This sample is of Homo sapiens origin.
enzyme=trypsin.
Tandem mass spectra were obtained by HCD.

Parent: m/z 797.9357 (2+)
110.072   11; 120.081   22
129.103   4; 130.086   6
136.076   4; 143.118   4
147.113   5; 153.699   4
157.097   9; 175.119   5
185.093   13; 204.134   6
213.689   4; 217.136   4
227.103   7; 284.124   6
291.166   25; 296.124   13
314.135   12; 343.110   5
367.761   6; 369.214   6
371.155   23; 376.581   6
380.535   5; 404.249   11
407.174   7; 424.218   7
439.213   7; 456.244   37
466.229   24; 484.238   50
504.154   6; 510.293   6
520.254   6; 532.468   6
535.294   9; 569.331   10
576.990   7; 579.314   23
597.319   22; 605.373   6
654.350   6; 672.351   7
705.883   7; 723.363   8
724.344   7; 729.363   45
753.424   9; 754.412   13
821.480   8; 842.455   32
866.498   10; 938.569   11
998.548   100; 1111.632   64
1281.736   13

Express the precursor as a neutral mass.
By the relation M = (m/z − 1.00728) × 2, M is 1593.857 Da.

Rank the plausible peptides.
{"SPEGLLGVLGHMLSGK": 0.99}

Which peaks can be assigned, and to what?
110.072 Imm-H
129.103 y1-H2O
130.086 y1-NH3
147.113 y1
157.097 a2
185.093 b2
204.134 y2
227.103 int. PE
284.124 int. PEG
291.166 y3
296.124 b3-H2O
314.135 b3
371.155 b4
404.249 y4
439.213 int. LGHM
456.244 a5
466.229 b5-H2O
484.238 b5
510.293 int. PEGLL
535.294 y5
569.331 a6
579.314 b6-H2O
597.319 b6
654.350 b7
672.351 y6
705.883 y14^2
729.363 y7
753.424 b8
754.412 y15^2
842.455 y8
866.498 b9
998.548 y10
1111.632 y11
1281.736 y13

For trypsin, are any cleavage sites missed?
Zero.